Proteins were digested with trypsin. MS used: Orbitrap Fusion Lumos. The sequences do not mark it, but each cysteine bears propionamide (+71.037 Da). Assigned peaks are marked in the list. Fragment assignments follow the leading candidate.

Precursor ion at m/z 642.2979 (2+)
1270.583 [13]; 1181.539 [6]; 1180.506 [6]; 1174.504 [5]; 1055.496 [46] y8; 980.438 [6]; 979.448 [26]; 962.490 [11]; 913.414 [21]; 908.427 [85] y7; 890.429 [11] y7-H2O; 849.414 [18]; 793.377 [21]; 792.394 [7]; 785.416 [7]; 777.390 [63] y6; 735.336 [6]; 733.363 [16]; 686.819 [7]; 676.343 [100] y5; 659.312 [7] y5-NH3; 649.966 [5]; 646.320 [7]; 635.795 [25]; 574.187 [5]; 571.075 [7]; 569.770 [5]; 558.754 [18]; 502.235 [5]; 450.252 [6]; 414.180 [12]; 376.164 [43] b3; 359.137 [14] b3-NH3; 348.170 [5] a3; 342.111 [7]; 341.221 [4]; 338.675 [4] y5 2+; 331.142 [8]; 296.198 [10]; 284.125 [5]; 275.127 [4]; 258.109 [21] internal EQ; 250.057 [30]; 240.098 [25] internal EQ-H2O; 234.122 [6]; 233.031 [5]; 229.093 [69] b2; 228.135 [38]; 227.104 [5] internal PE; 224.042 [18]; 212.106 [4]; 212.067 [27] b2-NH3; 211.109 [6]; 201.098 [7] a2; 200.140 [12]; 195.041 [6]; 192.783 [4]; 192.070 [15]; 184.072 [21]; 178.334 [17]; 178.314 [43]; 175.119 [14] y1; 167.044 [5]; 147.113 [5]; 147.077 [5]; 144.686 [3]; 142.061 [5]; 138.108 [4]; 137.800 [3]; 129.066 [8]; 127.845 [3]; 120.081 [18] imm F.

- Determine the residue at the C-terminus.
  Arginine, symbol R.

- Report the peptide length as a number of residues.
  It has 10 residues.

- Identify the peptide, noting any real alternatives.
  1. NNFMTPEQFR, probability 0.99

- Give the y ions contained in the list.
  y1, y5, y6, y7 and y8.